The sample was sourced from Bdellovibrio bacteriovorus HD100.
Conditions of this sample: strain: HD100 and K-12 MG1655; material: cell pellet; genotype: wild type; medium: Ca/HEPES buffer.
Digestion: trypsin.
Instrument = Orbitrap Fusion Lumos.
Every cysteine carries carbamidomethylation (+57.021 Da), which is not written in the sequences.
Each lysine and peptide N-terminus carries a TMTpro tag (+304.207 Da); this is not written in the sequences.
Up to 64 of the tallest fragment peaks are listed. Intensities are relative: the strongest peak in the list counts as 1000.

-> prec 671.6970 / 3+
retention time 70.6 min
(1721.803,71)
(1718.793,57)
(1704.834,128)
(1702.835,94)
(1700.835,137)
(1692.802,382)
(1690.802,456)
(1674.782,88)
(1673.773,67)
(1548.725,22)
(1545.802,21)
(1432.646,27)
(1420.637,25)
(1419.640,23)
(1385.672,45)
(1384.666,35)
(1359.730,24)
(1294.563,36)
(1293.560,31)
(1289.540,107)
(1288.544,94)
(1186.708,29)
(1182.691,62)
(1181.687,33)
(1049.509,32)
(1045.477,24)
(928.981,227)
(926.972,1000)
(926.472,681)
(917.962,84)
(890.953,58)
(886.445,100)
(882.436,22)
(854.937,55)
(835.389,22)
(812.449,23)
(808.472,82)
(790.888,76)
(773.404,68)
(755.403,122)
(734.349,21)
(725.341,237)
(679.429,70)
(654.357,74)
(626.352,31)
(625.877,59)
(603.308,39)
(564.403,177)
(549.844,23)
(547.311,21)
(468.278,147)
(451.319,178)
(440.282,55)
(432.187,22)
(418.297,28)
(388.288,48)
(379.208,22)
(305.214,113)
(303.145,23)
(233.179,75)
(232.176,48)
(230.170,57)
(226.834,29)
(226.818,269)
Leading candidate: YWTMYREDLK
P(correct): 99%
Chemical formula: C81[13C]14H143N17[15N]4O24S
Monoisotopic mass: 2012.0687 Da
Intensity explained: 24%
Backbone bonds with an ion: 9 of 9
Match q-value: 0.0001
Protein's organism: Bdellovibrio bacteriovorus
Identified fragments: y1 at 451.319 | y2 at 564.403 | y3 at 679.429 | y4 at 808.472 | y8 at 1359.730 | y9 at 1545.802 | y9²⁺ at 773.404 | b1 at 468.278 | b2 at 654.357 | b3 at 755.403 | b4 at 886.445 | b5 at 1049.509 | b6²⁺ at 603.308 | b8²⁺ at 725.341 | b8-NH3 at 1432.646 | a1 at 440.282 | whole tag at 305.214